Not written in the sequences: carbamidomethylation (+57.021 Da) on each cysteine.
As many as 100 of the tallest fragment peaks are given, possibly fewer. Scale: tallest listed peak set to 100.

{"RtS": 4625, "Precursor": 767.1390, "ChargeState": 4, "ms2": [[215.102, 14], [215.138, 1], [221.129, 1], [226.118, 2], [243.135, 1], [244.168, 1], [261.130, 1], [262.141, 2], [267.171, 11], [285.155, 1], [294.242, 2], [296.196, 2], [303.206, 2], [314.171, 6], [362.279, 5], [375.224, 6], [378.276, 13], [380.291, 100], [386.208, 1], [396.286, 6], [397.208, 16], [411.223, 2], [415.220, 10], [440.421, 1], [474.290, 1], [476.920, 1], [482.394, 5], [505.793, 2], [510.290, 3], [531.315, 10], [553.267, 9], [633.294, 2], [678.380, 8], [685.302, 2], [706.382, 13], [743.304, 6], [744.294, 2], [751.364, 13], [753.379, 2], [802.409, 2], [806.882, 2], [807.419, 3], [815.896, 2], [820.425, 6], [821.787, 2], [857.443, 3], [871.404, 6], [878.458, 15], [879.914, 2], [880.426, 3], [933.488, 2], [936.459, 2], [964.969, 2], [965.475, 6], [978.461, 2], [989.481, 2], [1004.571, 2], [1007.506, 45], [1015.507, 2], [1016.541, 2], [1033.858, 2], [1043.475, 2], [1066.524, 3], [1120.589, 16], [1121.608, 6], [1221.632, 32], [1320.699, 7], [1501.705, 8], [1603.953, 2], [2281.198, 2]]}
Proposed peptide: (ac)-EFLAPSLEPFETKDVVTIEAEFGVLDK, high
PTMs: acetylation on the N-terminus
Monoisotopic mass: 3064.5533 Da
Precursor error: -8.6 ppm
Cleavages seen: 11 of 26
Assignments: y2 262.141; internal DVV 314.171; y3 375.224; internal DVVT 415.220; y4 474.290; y5 531.315; y6 678.380; y7 807.419; y8 878.458; b17-NH3++ 964.969; y9-H2O 989.481; y9 1007.506; y10 1120.589; y11 1221.632; y12 1320.699

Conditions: The sample analysed here came from Homo sapiens. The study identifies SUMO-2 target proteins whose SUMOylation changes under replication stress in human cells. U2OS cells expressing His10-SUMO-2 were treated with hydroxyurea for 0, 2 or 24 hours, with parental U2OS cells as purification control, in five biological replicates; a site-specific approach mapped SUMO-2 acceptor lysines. The sample: strain: U2OS; treatment: hydroxyurea; time: 24 h; extract: His10-SUMO-2 conjugate purification (denaturing). The data were collected using HCD fragmentation.